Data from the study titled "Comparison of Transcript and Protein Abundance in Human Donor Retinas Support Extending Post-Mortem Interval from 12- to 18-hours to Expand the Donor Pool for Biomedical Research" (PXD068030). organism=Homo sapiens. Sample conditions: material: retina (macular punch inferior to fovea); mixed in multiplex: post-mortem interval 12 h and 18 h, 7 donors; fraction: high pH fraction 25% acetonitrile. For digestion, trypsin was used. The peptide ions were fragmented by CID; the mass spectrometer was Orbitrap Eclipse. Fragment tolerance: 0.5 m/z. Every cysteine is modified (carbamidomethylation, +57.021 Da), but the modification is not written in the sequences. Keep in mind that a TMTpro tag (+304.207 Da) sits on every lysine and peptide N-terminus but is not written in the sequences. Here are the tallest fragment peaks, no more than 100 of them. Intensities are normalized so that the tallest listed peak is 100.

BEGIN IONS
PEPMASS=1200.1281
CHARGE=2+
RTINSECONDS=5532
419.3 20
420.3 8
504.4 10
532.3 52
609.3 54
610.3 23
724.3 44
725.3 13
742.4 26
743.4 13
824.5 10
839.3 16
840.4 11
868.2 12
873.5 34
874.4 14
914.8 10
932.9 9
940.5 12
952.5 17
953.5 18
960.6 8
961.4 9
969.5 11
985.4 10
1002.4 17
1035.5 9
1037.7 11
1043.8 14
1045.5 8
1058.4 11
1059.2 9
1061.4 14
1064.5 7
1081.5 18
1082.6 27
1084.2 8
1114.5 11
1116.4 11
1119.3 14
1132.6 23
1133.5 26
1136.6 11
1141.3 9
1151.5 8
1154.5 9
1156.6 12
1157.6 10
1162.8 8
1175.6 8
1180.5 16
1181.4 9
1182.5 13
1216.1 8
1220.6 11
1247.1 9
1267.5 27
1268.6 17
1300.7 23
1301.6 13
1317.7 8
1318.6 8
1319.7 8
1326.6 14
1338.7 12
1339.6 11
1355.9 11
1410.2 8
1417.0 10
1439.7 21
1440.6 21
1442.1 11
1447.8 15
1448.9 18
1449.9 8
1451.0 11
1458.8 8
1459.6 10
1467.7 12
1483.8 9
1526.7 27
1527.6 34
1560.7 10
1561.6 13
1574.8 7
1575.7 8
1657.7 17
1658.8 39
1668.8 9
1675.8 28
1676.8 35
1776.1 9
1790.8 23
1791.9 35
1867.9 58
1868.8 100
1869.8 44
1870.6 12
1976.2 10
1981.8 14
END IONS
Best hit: NLPIMSTASVEIDDALYSR
Conf.: 99%
Alternatives: n/a
PTMs: only the fixed ones
Elemental formula: C98[13C]7H172N24[15N]2O35S
Theoretical neutral mass: 2398.2375 Da
Intensity explained: 48%
Bonds covered: 13 of 18
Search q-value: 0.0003
From protein: Ubiquitin-like modifier-activating enzyme 6 (UBA6, A0AVT1)
Location: 28-46
Organism: Homo sapiens
Precursor neutral mass: 2398.242 Da
Ion assignments:
ion	m/z
b1	419.3
b1+i	420.3
a2	504.4
b2	532.3
y5	609.3
y5+i	610.3
y6	724.3
b4	742.4
b4+i	743.4
y7	839.3
y7+i	840.4
b5	873.5
b5+i	874.4
y8	952.5
b6	960.6
y9-NH3	1064.5
y9	1081.5
b8	1132.6
y10	1180.5
y10+i	1181.4
y11	1267.5
y11+i	1268.6
b10-H2O	1300.7
b10-H2O+i	1301.6
b10	1318.6
y12	1338.7
y12+i	1339.6
y13	1439.7
y13+i	1440.6
b11	1447.8
y14	1526.7
y15	1657.7
b13-NH3	1658.8
b13	1675.8
b13+i	1676.8
b14	1790.8
y17	1867.9